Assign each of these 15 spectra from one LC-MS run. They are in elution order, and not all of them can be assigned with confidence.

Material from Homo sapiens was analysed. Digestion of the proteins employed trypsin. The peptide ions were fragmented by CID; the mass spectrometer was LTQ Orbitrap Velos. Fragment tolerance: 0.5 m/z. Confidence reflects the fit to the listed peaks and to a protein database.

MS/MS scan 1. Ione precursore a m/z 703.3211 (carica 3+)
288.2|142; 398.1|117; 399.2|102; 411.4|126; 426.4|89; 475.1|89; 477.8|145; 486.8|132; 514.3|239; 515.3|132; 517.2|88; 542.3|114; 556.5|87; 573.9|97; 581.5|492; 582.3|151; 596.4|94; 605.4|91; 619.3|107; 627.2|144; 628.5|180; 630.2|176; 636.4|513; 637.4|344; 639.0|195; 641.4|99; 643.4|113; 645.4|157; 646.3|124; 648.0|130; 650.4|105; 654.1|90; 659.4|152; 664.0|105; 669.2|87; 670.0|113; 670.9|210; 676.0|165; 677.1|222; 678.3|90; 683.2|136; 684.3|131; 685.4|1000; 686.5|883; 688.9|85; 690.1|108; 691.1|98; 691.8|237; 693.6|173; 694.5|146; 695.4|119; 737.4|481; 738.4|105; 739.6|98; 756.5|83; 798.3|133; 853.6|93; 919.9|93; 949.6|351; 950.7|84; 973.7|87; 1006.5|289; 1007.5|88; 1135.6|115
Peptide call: LREDNKTDEGPDTPSYNR picked at isotope +1, 30%; else LREDN[Deamidated]KTDEGPDTPSYNR, 30%; else other, 40%
Deamidation and a 13C precursor both add about 1 Da.
Measured neutral mass: 2106.941 Da (M+1 peak)
Interpreted peaks, assuming the first:
b8^2+: 486.8
b4: 514.3
b5 or b11^2+: 628.5
y5: 636.4
y6: 737.4
b6: 756.5
y8: 949.6
y8 isotope: 950.7
y9: 1006.5
y9 isotope: 1007.5
y10: 1135.6

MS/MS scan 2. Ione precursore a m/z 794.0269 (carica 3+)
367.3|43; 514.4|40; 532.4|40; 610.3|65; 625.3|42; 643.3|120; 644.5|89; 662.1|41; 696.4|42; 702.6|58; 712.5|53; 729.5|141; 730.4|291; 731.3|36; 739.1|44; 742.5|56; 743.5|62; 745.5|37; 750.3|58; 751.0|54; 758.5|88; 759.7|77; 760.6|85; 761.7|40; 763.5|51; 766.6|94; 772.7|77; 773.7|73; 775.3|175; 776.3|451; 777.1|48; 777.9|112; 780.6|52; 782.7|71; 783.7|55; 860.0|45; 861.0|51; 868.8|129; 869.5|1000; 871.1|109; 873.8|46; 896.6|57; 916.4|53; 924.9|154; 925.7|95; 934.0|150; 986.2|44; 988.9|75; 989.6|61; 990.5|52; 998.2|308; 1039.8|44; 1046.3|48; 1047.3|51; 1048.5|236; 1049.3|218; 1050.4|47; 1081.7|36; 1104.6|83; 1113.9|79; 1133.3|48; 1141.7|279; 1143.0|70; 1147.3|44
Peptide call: PGETEEPRPPEQQDQEGGEAAK picked at isotope +1, 55%; else PGETEEPRPPEQQ[Deamidated]DQEGGEAAK, 15%; else PGETEEPRPPEQ[Deamidated]QDQEGGEAAK, 15%; else PGETEEPRPPEQQDQ[Deamidated]EGGEAAK, 5%; else other, 10%
From protein: E3 ubiquitin-protein ligase ZFP91 (ZFP91, Q96JP5) | Residues: 2-23 | Measured neutral mass: 2379.059 Da (M+1 peak)
Interpreted peaks, assuming the first:
b4-18: 367.3
y6: 532.4
b11^2+: 610.3
b6-18: 625.3
b6: 643.3
b13-18^2+: 729.5
y16^2+: 868.8
b8: 896.6
y18^2+: 998.2
y19^2+: 1048.5
b20^2+: 1081.7
y21^2+: 1141.7

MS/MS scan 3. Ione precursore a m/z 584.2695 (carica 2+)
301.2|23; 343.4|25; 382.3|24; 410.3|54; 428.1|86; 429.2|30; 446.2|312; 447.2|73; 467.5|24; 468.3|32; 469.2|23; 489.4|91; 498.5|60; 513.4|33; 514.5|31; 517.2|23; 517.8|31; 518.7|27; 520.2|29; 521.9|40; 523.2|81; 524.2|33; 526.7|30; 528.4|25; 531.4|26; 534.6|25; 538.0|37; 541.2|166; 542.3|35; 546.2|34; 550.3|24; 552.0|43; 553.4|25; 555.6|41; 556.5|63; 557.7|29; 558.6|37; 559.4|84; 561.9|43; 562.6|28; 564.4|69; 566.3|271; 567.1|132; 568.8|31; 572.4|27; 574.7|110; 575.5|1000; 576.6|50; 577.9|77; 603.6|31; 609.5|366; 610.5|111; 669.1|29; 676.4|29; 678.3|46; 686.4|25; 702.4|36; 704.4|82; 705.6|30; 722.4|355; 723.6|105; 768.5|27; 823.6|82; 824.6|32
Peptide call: DGN[Deamidated]GTIYPMAK, 85%; else other, 15%
Theoretical neutral mass: 1166.5278 Da | Precursor mass error: -2.8 ppm | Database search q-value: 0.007 | From protein: E3 ubiquitin-protein ligase UBR5 (UBR5, O95071) | Residues: 814-824 | Measured neutral mass: 1166.524 Da
Interpreted peaks:
y4 or b5: 446.2
y9-18^2+: 489.4
b6-18: 541.2
b6: 559.4
precursor-18^2+: 575.5
y5: 609.5
y5 isotope: 610.5
b7-18 or y6-18: 704.4
y6 or b7: 722.4
y7: 823.6
y7 isotope: 824.6

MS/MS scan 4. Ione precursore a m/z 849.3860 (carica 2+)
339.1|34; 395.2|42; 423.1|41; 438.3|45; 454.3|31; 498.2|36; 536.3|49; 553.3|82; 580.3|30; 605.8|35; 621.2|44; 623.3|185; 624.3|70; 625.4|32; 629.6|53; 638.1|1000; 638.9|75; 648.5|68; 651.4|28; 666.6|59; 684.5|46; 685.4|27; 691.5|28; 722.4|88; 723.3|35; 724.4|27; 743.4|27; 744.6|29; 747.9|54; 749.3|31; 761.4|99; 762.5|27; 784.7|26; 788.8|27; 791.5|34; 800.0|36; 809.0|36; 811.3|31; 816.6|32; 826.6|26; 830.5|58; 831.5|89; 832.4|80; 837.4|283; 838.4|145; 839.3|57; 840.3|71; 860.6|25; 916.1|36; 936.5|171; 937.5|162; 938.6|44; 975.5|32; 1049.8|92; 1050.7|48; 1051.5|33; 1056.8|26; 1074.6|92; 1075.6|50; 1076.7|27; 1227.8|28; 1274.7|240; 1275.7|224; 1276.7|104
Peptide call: DSGYPQIVDVSNM[Oxidation]QK picked at isotope +1, 80%; else DSGYPQIVDVSN[Deamidated]M[Oxidation]QK, 10%
From protein: MAX gene-associated protein (MGA, Q8IWI9) | Residues: 2724-2738 | Measured neutral mass: 1696.757 Da (M+1 peak)
Interpreted peaks, assuming the first:
a4: 395.2
b4: 423.1
y4: 536.3
y5: 623.3
y5 isotope: 624.3
y11^2+: 638.1
b6: 648.5
y6: 722.4
y6 isotope: 723.3
b7-18: 743.4
b7: 761.4
b7 isotope: 762.5
y7: 837.4
y7 isotope: 838.4
b8: 860.6
y8: 936.5
b9: 975.5
y9: 1049.8
y9 isotope: 1050.7
b10: 1074.6
b10 isotope: 1075.6
y11: 1274.7

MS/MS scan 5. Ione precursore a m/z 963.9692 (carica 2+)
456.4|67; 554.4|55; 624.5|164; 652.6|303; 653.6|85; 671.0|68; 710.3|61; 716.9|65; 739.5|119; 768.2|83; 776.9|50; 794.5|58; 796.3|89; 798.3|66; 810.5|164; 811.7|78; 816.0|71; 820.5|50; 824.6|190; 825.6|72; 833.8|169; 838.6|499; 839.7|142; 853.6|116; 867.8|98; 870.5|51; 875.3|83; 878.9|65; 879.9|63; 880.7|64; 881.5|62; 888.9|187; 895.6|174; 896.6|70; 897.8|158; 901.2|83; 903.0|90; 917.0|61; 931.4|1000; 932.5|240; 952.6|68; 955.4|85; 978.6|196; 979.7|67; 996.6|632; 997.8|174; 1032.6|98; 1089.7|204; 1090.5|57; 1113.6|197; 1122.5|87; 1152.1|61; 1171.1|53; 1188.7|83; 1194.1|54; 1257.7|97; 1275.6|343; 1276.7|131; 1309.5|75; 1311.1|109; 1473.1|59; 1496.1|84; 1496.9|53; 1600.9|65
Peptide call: GIREPVSVGTPSEGEGLGAD, 99%
Theoretical neutral mass: 1925.9330 Da | Precursor mass error: -4.8 ppm | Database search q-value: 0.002 | From protein: SURP and G-patch domain-containing protein 2 (SUGP2, Q8IX01) | Residues: 1036-1055 | Measured neutral mass: 1925.924 Da
Interpreted peaks:
b4: 456.4
a6: 624.5
b6: 652.6
b6 isotope: 653.6
b7: 739.5
a8: 810.5
b8-18: 820.5
b17^2+: 833.8
b8: 838.6
b8 isotope: 839.7
a9: 867.8
y18^2+: 878.9
b9: 895.6
b9 isotope: 896.6
b19^2+: 897.8
y10: 931.4
y10 isotope: 932.5
precursor-18^2+: 955.4
b10-18: 978.6
b10: 996.6
b10 isotope: 997.8
y11: 1032.6
y12: 1089.7
y13: 1188.7
y14-18: 1257.7
y14: 1275.6
y14 isotope: 1276.7
b15: 1496.1
y17: 1600.9

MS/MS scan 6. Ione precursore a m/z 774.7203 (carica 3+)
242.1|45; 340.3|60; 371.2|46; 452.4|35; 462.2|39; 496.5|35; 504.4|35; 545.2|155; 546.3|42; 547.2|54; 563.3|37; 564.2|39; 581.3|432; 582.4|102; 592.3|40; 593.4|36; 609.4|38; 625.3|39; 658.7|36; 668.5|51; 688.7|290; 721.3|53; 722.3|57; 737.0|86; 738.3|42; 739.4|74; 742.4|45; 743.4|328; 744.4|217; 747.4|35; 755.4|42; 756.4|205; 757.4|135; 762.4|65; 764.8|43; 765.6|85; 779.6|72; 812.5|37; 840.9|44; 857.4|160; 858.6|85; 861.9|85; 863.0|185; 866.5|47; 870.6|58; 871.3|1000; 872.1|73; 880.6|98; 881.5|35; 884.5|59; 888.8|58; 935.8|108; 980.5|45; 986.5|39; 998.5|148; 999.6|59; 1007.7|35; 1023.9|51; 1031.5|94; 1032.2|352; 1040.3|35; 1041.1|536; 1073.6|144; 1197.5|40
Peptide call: IQPLEPDSPTGLSENPTPATEK picked at isotope +1, 80%; else other, 20%
Measured neutral mass: 2321.139 Da (M+1 peak)
Interpreted peaks:
b2: 242.1
b4: 452.4
y5: 545.2
y5 isotope: 546.3
b5-18: 563.3
b5: 581.3
b5 isotope: 582.4
b13^2+: 668.5
y14^2+: 721.3
y7: 743.4
y15^2+: 764.8
y8: 857.4
y8 isotope: 858.6
y17-18^2+: 861.9
y17^2+: 871.3
y18^2+: 935.8
y9: 986.5
y20-18^2+: 1031.5
y10: 1073.6

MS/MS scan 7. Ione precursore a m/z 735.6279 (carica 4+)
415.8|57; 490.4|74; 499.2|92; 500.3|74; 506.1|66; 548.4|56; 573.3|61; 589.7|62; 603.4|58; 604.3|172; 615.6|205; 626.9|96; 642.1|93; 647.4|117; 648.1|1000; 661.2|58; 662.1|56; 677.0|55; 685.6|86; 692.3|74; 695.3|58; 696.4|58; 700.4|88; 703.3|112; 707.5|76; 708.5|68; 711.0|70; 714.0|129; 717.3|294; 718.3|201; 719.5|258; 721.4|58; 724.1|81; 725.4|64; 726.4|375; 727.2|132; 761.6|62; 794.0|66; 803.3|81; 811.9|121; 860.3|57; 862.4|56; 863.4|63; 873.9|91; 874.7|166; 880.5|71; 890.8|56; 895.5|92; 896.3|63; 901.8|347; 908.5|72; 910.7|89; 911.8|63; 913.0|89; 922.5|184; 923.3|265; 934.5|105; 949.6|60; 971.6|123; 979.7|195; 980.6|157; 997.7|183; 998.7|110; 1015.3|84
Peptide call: HVIRPPPISPPPDSLPLDDGAAHVM[Oxidation]HR picked at isotope +2, 90%
Theoretical neutral mass: 2936.5079 Da | From protein: Lysine-specific demethylase 2B (KDM2B, Q8NHM5) | Residues: 1041-1067 | Measured neutral mass: 2938.482 Da (M+2 peak)
Interpreted peaks:
b9^2+: 499.2
b5: 603.4
y17^3+: 615.6
y18^3+: 648.1
y5: 695.3
b6: 700.4
y16^2+: 873.9
b8: 910.7
b8 isotope: 911.8
y17^2+: 922.5
b9-18: 979.7
b9: 997.7
b9 isotope: 998.7

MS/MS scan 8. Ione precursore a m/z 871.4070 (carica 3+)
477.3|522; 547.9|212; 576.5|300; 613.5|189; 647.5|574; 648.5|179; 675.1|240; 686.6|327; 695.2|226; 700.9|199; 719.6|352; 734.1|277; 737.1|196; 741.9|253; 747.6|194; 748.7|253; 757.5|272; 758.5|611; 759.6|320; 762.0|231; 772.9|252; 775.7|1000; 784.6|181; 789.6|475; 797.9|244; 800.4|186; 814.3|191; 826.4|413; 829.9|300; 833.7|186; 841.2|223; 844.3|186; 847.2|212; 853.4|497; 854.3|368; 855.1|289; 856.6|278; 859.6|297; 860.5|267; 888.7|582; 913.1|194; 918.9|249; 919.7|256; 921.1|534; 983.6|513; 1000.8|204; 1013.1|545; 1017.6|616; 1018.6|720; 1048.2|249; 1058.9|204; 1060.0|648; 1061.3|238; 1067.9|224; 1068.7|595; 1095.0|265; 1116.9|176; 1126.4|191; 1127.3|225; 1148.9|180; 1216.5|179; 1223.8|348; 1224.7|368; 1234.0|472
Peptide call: SKM[Oxidation]QEVDFLEQNEELQAVDSQK picked at isotope +1, 80%; else other, 20%
Measured neutral mass: 2611.199 Da (M+1 peak)
Interpreted peaks:
y4: 477.3
b9^2+: 547.9
y5: 576.5
y6: 647.5
y6 isotope: 648.5
y12^2+: 695.2
b6: 719.6
y7-18: 757.5
y7: 775.7
b13^2+: 797.9
y8: 888.7
y9: 1017.6
b17^2+: 1018.6
y18^2+: 1061.3
b10: 1223.8

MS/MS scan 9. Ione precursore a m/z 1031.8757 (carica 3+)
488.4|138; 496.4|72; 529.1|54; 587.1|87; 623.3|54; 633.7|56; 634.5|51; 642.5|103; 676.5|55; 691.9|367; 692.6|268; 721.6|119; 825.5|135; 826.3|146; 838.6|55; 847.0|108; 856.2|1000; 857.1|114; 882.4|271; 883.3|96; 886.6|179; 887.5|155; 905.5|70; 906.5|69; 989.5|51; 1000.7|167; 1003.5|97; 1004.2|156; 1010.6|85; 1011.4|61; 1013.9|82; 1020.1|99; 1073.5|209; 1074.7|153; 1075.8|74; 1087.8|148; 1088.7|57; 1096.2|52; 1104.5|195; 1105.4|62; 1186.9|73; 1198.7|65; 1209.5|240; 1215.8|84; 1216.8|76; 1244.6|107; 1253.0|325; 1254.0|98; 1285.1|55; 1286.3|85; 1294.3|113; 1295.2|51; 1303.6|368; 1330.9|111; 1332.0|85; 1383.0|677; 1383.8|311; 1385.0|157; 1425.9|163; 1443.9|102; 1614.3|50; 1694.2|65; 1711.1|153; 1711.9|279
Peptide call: RPQQPNPPSAPLVPGLLDQSNPLSTPM[Oxidation]PK picked at isotope +1, 65%; else RPQQPN[Deamidated]PPSAPLVPGLLDQSNPLSTPM[Oxidation]PK, 10%; else RPQQ[Deamidated]PNPPSAPLVPGLLDQSNPLSTPM[Oxidation]PK, 5%; else other, 20%
Measured neutral mass: 3092.605 Da (M+1 peak)
Interpreted peaks, assuming the first:
y4: 488.4
b12^2+: 642.5
y6: 676.5
b13^2+: 691.9
b6: 721.6
b16^2+: 825.5
y16^2+: 856.2
b17^2+: 882.4
y8: 886.6
y17^2+: 905.5
y9: 1000.7
b19^2+: 1003.5
y19^2+: 1010.6
b10: 1073.5
b10 isotope: 1074.7
y10: 1087.8
y10 isotope: 1088.7
b21^2+: 1104.5
y23^2+: 1186.9
y11-17: 1198.7
b23^2+: 1209.5
y11: 1215.8
y11 isotope: 1216.8
b24^2+: 1253.0
b25-18^2+: 1294.3
b25^2+: 1303.6
y12: 1330.9
y12 isotope: 1332.0
b13: 1383.0
b13 isotope: 1383.8
y13: 1443.9
y16: 1711.1

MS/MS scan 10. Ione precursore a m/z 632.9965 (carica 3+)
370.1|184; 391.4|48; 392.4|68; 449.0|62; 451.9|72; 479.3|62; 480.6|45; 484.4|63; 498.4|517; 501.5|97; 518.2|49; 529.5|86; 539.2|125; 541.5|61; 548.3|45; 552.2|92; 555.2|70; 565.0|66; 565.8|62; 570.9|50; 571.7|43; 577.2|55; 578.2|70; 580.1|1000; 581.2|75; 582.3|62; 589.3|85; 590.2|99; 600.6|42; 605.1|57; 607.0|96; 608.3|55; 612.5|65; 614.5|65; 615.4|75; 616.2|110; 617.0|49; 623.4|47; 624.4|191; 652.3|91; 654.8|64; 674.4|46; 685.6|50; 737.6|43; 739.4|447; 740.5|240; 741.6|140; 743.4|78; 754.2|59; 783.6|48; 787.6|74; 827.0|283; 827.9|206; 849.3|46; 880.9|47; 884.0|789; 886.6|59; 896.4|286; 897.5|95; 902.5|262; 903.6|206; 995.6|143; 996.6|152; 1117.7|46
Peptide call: RDPVALEDVYPIHM[Oxidation]IL, 98%
Theoretical neutral mass: 1895.9815 Da | Precursor mass error: -7.3 ppm | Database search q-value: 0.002 | From protein: General transcription factor 3C polypeptide 1 (GTF3C1, Q12789) | Residues: 89-104 | Measured neutral mass: 1895.968 Da
Interpreted peaks:
y6^2+: 370.1
b9^2+: 498.4
y8^2+: 501.5
y4: 529.5
b5: 539.2
b10^2+: 580.1
y10^2+: 623.4
y5-18 or a6: 624.4
b6: 652.3
y6: 739.4
y6 isotope: 740.5
b14^2+: 827.0
b8: 896.4
b8 isotope: 897.5
y7: 902.5
b9: 995.6

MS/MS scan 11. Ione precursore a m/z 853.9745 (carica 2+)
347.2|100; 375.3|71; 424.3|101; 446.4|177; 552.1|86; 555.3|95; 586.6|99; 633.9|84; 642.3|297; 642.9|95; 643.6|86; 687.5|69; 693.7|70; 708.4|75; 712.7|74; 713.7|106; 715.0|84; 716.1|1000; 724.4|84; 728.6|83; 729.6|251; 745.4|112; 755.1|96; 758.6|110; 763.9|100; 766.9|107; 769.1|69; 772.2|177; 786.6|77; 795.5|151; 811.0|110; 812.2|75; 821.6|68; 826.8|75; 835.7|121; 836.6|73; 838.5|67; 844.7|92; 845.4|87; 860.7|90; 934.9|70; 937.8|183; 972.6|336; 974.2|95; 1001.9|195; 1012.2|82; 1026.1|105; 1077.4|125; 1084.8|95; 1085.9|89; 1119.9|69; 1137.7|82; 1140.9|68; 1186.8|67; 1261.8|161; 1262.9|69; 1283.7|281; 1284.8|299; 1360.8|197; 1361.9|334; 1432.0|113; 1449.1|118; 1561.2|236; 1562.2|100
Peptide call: YIFPTLDKPSVVSLQ, 90%
Theoretical neutral mass: 1705.9291 Da | Precursor mass error: +3.1 ppm | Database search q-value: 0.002 | From protein: Rho guanine nucleotide exchange factor 2 (ARHGEF2, Q92974) | Residues: 510-524 | Measured neutral mass: 1705.934 Da
Interpreted peaks:
y3: 347.2
b3: 424.3
y4: 446.4
y13^2+: 716.1
y7: 729.6
y9: 972.6
y11: 1186.8
b11: 1261.8
b11 isotope: 1262.9
y12: 1283.7
b12: 1360.8

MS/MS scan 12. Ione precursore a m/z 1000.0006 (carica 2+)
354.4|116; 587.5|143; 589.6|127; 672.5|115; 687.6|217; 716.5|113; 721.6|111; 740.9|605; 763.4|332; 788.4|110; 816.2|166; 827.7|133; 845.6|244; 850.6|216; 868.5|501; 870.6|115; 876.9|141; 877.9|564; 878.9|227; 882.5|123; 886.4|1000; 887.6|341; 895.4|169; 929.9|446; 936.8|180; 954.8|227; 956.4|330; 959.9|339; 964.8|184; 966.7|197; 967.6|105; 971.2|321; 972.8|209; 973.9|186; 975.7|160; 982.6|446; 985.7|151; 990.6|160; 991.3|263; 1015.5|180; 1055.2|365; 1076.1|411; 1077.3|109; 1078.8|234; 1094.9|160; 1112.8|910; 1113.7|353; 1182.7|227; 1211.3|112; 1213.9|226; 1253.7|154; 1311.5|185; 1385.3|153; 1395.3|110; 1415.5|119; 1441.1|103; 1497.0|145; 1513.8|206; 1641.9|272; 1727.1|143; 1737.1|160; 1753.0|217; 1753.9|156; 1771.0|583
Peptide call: NIPSIFNTPEPTTTQEPL, 99%
Theoretical neutral mass: 1997.9946 Da | Precursor mass error: -4.0 ppm | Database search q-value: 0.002 | From protein: HMG box transcription factor BBX (BBX, Q8WY36) | Residues: 802-819 | Measured neutral mass: 1997.987 Da
Interpreted peaks:
y5: 587.5
b6: 672.5
b8-17: 870.6
y8: 886.4
b9-18: 966.7
precursor-18^2+: 991.3
y9: 1015.5
y10: 1112.8
y11: 1213.9
b14: 1513.8
b15: 1641.9
b16-18: 1753.0
b16: 1771.0

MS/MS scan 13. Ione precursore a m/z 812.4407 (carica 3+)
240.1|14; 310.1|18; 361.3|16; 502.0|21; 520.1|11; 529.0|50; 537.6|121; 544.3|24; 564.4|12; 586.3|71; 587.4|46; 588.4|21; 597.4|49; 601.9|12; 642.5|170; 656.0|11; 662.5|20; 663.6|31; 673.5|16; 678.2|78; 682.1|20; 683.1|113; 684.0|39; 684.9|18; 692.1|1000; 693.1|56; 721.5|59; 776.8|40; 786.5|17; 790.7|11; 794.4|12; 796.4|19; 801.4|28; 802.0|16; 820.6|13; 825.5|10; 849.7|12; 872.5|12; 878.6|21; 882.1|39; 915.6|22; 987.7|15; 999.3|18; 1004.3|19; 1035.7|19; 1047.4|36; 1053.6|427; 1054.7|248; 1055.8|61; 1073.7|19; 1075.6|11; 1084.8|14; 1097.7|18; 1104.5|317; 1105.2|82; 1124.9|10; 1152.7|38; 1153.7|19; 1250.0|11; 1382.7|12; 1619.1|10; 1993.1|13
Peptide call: RPQQPNPPSAPLVPGLLDQSNPL, 90%
Theoretical neutral mass: 2434.2969 Da | Precursor mass error: +1.4 ppm | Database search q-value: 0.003 | From protein: General transcription factor 3C polypeptide 2 (GTF3C2, Q8WUA4) | Residues: 113-135 | Measured neutral mass: 2434.300 Da
Interpreted peaks:
b9^2+: 502.0
b10^2+: 537.6
b12^2+: 642.5
b13-18^2+: 683.1
b13^2+: 692.1
b6: 721.5
b7-17: 801.4
b17^2+: 882.1
b8: 915.6
b20^2+: 1047.4
y10: 1053.6
y10 isotope: 1054.7
b21^2+: 1104.5

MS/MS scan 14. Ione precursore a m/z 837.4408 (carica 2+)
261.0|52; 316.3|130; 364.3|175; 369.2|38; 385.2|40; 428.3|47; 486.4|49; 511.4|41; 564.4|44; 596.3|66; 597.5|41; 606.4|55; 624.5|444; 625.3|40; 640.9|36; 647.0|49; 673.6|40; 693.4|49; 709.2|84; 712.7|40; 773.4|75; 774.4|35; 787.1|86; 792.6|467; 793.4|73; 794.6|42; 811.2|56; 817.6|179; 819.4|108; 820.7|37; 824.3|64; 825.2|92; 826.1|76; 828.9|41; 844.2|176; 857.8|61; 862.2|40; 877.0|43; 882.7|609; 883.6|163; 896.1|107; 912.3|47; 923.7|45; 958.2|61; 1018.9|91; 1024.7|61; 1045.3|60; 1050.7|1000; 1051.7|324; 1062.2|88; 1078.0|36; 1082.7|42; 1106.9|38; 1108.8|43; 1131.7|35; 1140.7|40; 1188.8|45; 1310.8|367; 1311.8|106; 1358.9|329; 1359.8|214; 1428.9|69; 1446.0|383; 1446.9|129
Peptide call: SYLPYPAPEGIAVSPL, 85%; else other, 15%
Theoretical neutral mass: 1672.8712 Da | Precursor mass error: -2.5 ppm | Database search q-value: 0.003 | From protein: BCL-6 corepressor (BCOR, Q6W2J9) | Residues: 656-671 | Measured neutral mass: 1672.867 Da
Interpreted peaks:
y3: 316.3
b3: 364.3
y5: 486.4
b5-18: 606.4
b5: 624.5
b5 isotope: 625.3
a6: 693.4
b7: 792.6
b7 isotope: 793.4
y9: 882.7
y9 isotope: 883.6
y11: 1050.7
y11 isotope: 1051.7
b11: 1188.8
y13: 1310.8
y13 isotope: 1311.8
b13: 1358.9
b13 isotope: 1359.8
b14-17: 1428.9
b14: 1446.0
b14 isotope: 1446.9

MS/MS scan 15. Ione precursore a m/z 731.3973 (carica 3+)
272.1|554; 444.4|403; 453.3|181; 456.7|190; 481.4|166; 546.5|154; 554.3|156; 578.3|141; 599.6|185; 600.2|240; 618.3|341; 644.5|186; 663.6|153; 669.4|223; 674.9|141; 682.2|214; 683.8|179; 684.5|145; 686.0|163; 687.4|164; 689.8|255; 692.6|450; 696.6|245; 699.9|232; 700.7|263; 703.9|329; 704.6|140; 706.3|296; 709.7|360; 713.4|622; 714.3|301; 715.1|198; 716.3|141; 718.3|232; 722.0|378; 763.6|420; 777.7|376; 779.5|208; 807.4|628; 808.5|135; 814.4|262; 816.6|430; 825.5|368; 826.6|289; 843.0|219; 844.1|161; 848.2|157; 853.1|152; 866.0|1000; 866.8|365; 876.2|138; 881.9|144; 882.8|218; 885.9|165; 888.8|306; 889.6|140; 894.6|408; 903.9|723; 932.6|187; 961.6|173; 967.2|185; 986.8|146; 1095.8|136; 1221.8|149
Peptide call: GGITSPAEIPAGTILGLTVGDPR, 90%
Theoretical neutral mass: 2191.1848 Da | Precursor mass error: -6.7 ppm | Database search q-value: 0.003 | From protein: Ribonucleases P/MRP protein subunit POP1 (POP1, Q99575) | Residues: 491-513 | Measured neutral mass: 2191.170 Da
Interpreted peaks:
y2: 272.1
y4: 444.4
y12^2+: 600.2
y6: 644.5
y14^2+: 683.8
b15^2+: 689.8
b16-18^2+: 709.7
b8: 713.4
b8 isotope: 714.3
b16^2+: 718.3
y8: 814.4
b18-18^2+: 816.6
b18^2+: 825.5
b19-18^2+: 866.0
y18^2+: 888.8
b20-18^2+: 894.6
b20^2+: 903.9
y19^2+: 932.6